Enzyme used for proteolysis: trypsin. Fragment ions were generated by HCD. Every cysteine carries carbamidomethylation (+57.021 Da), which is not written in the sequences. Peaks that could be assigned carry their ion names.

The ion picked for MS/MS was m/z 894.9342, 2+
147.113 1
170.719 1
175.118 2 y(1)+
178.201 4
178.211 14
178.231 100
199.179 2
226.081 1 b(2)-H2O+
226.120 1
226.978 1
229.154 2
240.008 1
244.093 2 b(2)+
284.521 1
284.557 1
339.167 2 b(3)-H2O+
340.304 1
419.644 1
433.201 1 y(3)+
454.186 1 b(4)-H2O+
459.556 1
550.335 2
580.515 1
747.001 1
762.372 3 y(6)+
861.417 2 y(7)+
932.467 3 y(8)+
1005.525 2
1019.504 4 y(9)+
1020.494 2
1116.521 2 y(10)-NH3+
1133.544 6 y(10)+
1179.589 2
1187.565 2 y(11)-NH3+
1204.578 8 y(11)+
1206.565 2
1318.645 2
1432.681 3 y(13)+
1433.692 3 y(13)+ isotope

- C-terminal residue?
  R (arginine).

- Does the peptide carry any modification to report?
  No.

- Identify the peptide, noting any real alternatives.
  ENIDIANSAVLTDEER
Match confidence: confident

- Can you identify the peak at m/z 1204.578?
  At m/z 1204.578 the ion is y(11)+, which denotes the last 11 residues (ANSAVLTDEER), charge 1+.

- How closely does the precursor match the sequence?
  The expected m/z is 894.9341, making the error +0.1 ppm.

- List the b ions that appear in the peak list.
  b2.

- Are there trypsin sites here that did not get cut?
  No.